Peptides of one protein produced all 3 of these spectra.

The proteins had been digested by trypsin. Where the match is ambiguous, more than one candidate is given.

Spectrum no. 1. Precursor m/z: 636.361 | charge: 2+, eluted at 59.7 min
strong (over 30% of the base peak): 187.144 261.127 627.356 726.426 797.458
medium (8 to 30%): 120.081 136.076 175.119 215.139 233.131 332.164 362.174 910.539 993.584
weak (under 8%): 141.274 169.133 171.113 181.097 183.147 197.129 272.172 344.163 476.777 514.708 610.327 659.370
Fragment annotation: 171.113 is internal-AV; 175.119 is y1; 187.144 is a2; 197.129 is b2-H2O; 215.139 is b2; 233.131 is internal-IM(+15.99)-CO; 261.127 is internal-IM(+15.99); 332.164 is internal-M(+15.99)LA; 344.163 is b3-H2O; 362.174 is b3; 610.327 is y6-NH3; 627.356 is y6; 726.426 is y7; 797.458 is y8; 910.539 is y9; 993.584 is y10-CH4SO
Likeliest peptide: TIM(+15.99)LAVPVANAR
Conf.: 99%

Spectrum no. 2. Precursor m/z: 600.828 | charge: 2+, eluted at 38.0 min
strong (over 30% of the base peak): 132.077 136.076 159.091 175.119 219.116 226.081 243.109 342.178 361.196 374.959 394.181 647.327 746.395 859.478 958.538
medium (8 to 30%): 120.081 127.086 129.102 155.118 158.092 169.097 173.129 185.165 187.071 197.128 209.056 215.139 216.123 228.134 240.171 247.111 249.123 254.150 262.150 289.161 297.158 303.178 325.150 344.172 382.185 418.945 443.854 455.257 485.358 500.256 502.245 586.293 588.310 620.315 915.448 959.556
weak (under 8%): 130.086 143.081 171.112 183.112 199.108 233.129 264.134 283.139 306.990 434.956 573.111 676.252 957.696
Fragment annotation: 120.081 is imm. F; 158.092 is y1-NH3; 175.119 is y1; 226.081 is b2-NH3; 228.134 is internal-QV; 243.109 is b2; 249.123 is internal-FT; 262.150 is y2; 325.150 is b3-NH3; 342.178 is b3; 382.185 is y3-NH3; 455.257 is b4; 500.256 is y4; 647.327 is y5; 746.395 is y6; 859.478 is y7; 958.538 is y8
Likeliest peptide: NQVLVFTHSR
Conf.: 99%

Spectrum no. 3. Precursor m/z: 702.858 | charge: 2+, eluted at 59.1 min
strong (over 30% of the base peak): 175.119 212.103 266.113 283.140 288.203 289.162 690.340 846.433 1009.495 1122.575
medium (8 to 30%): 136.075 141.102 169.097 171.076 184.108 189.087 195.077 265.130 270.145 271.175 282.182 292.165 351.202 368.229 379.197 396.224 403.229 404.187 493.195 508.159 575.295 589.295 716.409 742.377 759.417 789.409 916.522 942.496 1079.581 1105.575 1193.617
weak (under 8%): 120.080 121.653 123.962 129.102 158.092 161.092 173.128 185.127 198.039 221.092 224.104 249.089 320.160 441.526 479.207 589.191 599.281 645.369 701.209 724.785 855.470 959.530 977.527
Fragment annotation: 136.075 is imm. Y; 141.102 is internal-PA-CO; 158.092 is y1-NH3; 169.097 is internal-PA; 175.119 is y1; 184.108 is a2; 185.127 is internal-AL; 195.077 is b2-NH3; 212.103 is b2; 221.092 is internal-YG; 265.130 is b3-H2O; 266.113 is b3-NH3; 271.175 is y2-NH3; 282.182 is internal-PAL; 283.140 is b3; 288.203 is y2; 320.160 is internal-YGV; 368.229 is a4; 379.197 is b4-NH3; 396.224 is b4; 403.229 is y3; 589.295 is y5; 599.281 is b6-NH3; 690.340 is y6; 789.409 is y7; 846.433 is y8; 1009.495 is y9; 1122.575 is y10; 1193.617 is y11
Likeliest peptide: NPALYGVTADDLR
Conf.: 99%

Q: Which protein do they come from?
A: RNA helicase (PTSG_10952, F2US99, Salpingoeca rosetta).